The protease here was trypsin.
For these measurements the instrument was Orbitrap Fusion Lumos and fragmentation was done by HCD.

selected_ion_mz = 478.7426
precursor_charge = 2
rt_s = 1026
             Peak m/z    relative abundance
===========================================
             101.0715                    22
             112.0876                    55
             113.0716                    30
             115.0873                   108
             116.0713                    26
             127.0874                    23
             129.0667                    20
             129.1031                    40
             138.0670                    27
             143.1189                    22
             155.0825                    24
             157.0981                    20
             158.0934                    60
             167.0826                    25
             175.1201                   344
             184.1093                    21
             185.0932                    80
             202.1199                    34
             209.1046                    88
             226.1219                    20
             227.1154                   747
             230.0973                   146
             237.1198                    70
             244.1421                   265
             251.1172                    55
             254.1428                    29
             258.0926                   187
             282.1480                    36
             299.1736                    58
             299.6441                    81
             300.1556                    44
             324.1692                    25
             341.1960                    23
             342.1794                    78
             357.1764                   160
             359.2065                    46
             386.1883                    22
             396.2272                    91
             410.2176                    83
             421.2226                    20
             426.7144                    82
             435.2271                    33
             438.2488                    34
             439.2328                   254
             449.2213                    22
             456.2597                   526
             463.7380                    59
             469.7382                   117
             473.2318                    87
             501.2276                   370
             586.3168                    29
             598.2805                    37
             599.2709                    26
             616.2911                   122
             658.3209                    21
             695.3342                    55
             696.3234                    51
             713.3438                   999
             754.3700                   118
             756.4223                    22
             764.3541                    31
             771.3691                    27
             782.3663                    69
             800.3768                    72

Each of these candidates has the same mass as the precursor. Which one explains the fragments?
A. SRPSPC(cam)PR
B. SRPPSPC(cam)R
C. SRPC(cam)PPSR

C = SRPC(cam)PPSR. The b and y ion matches total 8 for A, 9 for B and 15 for C.

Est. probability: 99%
Marked peaks:
y1 175.1201
y3 359.2065
y4 456.2597
y5 616.2911
y6 713.3438
y6(2+) 357.1764
y7(2+) 435.2271
b2 244.1421
b3 341.1960
b4 501.2276
b4(2+) 251.1172
b5 598.2805
b5(2+) 299.6441
b6 695.3342
b7 782.3663
y1-17 158.0934
y3-17 342.1794
y4-18 438.2488
y4-17 439.2328
y5-17 599.2709
y6-17 696.3234
y7-17(2+) 426.7144
b2-17 227.1154
b3-17 324.1692
b7-18 764.3541
a4 473.2318
a7 754.3700
precursor-18(2+) 469.7382
internal-PS-28 157.0981
internal-PS-18 167.0826
internal-PS 185.0932
internal-PC(cam)-28 230.0973
internal-PC(cam) 258.0926
internal-PPS 282.1480
imm(R-17) 112.0876